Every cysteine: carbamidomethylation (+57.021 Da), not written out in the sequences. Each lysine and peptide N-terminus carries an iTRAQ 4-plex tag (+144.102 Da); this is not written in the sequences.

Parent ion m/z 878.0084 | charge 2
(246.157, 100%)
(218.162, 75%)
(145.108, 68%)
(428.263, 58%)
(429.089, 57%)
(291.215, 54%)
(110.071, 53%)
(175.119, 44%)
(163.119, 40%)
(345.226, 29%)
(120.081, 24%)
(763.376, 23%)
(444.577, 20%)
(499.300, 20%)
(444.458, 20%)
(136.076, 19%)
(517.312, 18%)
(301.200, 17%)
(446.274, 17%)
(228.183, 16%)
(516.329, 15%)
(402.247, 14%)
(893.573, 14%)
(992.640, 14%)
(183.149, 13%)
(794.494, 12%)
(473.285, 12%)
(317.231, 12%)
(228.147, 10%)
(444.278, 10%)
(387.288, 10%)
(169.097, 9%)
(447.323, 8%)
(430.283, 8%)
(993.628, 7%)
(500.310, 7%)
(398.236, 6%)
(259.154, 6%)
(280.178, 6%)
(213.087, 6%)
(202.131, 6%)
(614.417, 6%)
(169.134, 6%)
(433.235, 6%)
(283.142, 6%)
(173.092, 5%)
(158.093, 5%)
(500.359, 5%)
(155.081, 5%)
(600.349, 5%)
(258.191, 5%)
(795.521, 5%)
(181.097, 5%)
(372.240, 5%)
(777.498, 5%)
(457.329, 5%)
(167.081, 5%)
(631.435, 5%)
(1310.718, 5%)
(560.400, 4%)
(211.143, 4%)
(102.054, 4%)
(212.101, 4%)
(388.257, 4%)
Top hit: TVTAMDVVYALKR, secure
Molecular formula: C73[13C]6H135N19[15N]2O21S
Calculated mass: 1754.0004 Da
Bond coverage: 11 of 12
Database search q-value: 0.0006
Protein: Histone H4 (H4C1, P62805)
Organism: Homo sapiens
Observed mass: 1754.002 Da
Residues whose order the peaks leave open: M5-D6
Identified fragments: imm. Y at 136.076, whole tag at 145.108, int. TA-H2O at 155.081, y1-NH3 at 158.093, int. TA at 173.092, y1 at 175.119, a1 at 218.162, b1 at 246.157, a2 at 317.231, b2 at 345.226, b3-H2O at 428.263, b3 at 446.274, y2 at 447.323, int. ALK at 457.329, b4-H2O at 499.300, b4 at 517.312, y3 at 560.400, y4-NH3 at 614.417, y4 at 631.435, b6 at 763.376, y5 at 794.494, y6 at 893.573, y7 at 992.640

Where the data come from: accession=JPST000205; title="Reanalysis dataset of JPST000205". The sample material stems from Homo sapiens. Sample details: strain: HCT116; material: cells; health: colorectal cancer; itraq mix: metastatic clone (116, 117) vs non-metastatic parent clone (114, 115). Enzyme used for proteolysis: trypsin. Instrument | LTQ Orbitrap Velos.